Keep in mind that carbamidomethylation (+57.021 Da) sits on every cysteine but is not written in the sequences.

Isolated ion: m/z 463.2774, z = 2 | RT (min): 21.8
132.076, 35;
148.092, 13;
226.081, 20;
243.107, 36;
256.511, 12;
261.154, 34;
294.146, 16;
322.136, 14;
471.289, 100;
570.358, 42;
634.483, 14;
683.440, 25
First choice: NQLVPINK
Confidence: 99%
Elemental formula: C41H72N12O12
Calculated mass: 924.5393 Da
Explained intensity: 71%
Cleavages seen: 4 of 7
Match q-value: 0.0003
Observed mass: 924.540 Da
Residues whose order the peaks leave open: N1-Q2, P5-I6, N7-K8
Annotated peaks: y2 at 261.154 | y4 at 471.289 | y5 at 570.358 | y6 at 683.440 | b2 at 243.107 | b2-NH3 at 226.081

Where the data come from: Cleaved with trypsin. MS2 spectra: HCD, acquired on Orbitrap Exploris 480.